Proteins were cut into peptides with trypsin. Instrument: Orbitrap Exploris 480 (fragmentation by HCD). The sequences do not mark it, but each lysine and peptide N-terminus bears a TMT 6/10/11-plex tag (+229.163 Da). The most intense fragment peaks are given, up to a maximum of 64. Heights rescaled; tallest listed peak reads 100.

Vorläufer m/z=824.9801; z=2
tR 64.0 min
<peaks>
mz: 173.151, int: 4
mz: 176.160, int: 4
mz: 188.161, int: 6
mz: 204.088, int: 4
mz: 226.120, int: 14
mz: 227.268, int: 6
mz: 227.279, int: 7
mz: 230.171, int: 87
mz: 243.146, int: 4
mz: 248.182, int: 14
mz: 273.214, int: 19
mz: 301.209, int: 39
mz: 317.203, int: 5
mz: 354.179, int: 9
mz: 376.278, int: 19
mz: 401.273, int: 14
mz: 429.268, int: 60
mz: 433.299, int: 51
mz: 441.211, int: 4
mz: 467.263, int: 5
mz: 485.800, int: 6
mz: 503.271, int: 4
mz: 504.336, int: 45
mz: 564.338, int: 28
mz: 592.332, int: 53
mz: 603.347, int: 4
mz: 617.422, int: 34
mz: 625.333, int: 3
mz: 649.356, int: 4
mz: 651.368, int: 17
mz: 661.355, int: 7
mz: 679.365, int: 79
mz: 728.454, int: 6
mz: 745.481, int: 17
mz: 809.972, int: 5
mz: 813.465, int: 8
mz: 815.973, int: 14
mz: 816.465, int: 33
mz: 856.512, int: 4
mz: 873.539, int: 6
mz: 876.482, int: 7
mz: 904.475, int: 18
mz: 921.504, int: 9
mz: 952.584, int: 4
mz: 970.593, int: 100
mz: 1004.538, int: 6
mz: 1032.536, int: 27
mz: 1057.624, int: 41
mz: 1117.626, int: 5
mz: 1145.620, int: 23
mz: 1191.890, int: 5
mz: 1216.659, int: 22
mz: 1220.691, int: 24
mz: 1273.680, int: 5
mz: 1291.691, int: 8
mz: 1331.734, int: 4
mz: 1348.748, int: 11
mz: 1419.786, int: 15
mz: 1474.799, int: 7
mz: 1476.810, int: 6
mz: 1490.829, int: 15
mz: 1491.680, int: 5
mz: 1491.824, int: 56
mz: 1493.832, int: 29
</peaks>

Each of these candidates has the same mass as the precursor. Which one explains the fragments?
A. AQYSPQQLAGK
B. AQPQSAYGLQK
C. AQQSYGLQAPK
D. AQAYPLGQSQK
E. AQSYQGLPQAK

Selected: A, AQYSPQQLAGK. Match counts for b and y ions: 20 for A, 10 for B, 6 for C, 8 for D and 9 for E.

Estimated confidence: almost certain
Annotation:
226.120  internal PQ
230.171  whole tag
273.214  a1
301.209  b1
354.179  internal PQQ
376.278  y1
401.273  a2
429.268  b2
433.299  y2
441.211  internal SPQQ
467.263  internal PQQL
485.800  y7²⁺
504.336  y3
564.338  a3
592.332  b3
617.422  y4
651.368  a4
661.355  b4-H2O
679.365  b4
728.454  y5-NH3
745.481  y5
815.973  precursor-H2O²⁺
816.465  precursor-NH3²⁺
856.512  y6-NH3
873.539  y6
876.482  a6
904.475  b6
970.593  y7
1004.538  a7
1032.536  b7
1057.624  y8
1117.626  a8
1145.620  b8
1216.659  b9
1220.691  y9
1273.680  b10
1331.734  y10-NH3
1348.748  y10